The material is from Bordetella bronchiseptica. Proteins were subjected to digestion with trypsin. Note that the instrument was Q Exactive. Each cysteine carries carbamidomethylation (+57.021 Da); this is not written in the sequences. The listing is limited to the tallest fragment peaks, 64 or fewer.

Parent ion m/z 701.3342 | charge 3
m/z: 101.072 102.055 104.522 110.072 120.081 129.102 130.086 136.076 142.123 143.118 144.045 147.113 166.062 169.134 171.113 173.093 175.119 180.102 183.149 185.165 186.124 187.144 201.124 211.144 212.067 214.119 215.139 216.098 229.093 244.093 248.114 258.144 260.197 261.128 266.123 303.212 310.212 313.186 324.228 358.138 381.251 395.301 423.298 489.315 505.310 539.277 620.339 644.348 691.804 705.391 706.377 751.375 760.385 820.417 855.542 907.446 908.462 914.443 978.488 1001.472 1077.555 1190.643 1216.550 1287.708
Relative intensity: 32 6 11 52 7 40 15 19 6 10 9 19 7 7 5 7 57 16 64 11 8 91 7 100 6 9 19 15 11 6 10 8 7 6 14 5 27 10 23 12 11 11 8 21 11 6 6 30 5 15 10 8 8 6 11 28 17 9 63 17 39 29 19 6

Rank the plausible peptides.
  TLNNETNVSQSYMDTTKR, 0.99

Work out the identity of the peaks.
y1 = 175.119; y2 = 303.212; y4 = 505.310; y5 = 620.339; y6 = 751.375; y7 = 914.443; y8 = 1001.472; y10 = 1216.550; b2 = 215.139; a2 = 187.144; internal NNE = 358.138; imm(Q) = 101.072; imm(E) = 102.055; imm(Y) = 136.076
Probably mixed in: IPLVASDTDSVKR, charge 2, m/z 700.89; its peaks: b2 = 211.144; b3 = 324.228; b4 = 423.298; y4 = 489.315; y6 = 705.391; y7 = 820.417; y8 = 907.446; y9 = 978.488; y10 = 1077.555; y11 = 1190.643